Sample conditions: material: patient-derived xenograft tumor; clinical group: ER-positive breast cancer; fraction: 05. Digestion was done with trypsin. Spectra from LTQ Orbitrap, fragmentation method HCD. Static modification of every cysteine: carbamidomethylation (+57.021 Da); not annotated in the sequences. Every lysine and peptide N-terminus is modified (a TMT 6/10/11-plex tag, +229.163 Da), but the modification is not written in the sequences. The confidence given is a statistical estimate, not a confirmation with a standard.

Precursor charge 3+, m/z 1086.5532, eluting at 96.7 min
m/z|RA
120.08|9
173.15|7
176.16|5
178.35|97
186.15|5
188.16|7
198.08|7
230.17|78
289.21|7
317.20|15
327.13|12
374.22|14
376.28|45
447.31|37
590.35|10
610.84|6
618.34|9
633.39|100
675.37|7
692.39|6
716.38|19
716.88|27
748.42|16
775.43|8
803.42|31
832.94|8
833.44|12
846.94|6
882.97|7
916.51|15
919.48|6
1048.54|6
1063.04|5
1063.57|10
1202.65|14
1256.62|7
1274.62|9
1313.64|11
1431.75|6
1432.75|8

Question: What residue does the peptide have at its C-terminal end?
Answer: Lysine (K)

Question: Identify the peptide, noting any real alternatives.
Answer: SGPFGQIFRPDNFVFGQSGAGNN(+0.98)WAK - 0.98

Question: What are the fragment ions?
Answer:
633.39,y3
230.17,whole tag
376.28,y1
447.31,y2
803.42,b6
716.88,b11^2 13C
716.38,b11^2
748.42,y4
317.20,b1
916.51,b7
1202.65,b9-NH3
374.22,b2
327.13,int PDN
1063.57,b8
590.35,a4
618.34,b4
120.08,imm F
1432.75,b11 13C
775.43,a6
289.21,a1
675.37,b5
919.48,y6
846.94,b13^2
1431.75,b11

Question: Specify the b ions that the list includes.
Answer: b1, b2, b4, b5, b6, b7, b8, b11 and b13.

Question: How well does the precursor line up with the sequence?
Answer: That is an error of -2.5 ppm, since the calculated m/z is 1086.5559.

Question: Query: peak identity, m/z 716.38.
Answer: m/z: 716.38 | Ion: b11^2 | Description: the first 11 residues (SGPFGQIFRPD), charge 2+

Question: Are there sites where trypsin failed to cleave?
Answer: There are none.